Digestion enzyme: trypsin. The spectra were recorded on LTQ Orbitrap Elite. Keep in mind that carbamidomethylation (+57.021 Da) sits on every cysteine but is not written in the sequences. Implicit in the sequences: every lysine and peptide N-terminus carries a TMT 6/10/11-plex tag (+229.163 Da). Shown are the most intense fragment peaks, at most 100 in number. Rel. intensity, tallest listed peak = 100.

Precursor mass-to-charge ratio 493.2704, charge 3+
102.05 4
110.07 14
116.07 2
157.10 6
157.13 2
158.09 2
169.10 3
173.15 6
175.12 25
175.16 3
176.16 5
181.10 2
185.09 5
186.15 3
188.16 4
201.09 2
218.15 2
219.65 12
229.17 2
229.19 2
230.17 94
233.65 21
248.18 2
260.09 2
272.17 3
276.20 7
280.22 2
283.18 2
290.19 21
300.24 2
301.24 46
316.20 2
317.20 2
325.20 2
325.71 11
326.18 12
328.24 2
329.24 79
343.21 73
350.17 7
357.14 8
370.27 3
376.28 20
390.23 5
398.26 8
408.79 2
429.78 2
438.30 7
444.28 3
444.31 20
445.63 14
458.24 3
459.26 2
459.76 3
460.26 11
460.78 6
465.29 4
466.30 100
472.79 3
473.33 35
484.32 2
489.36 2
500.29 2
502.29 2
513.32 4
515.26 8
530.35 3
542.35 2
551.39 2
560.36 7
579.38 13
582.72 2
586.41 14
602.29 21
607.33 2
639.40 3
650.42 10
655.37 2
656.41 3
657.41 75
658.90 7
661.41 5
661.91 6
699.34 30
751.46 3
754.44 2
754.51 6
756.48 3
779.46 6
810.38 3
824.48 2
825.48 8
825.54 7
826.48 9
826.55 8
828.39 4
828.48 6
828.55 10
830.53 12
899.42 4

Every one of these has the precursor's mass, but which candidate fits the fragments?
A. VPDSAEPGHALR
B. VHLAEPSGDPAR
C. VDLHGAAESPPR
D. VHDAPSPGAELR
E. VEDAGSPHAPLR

The answer is VHLAEPSGDPAR, option B. In terms of matched b and y ions, the counts are 2 for A, 18 for B, 3 for C, 4 for D and 2 for E.

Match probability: 0.99
Peak identities:
102.05,Imm-E
110.07,Imm-H
157.10,internal PS-CO
158.09,y1-NH3+
169.10,internal PA
175.12,y1+
185.09,internal PS
201.09,internal AE
230.17,tag ion
233.65,b2++
260.09,internal SGD
290.19,b3++
301.24,a1+
325.20,y3-H2O+
325.71,b4++
326.18,y3-NH3+
329.24,b1+
343.21,y3+
350.17,y7++
357.14,internal PSGD
390.23,b5++
438.30,a2+
458.24,y4+
466.30,b2+
515.26,y5+
551.39,a3+
579.38,b3+
602.29,y6+
650.42,b4+
699.34,y7+
751.46,a5+
779.46,b5+
810.38,y8-H2O+
828.39,y8+
899.42,y9+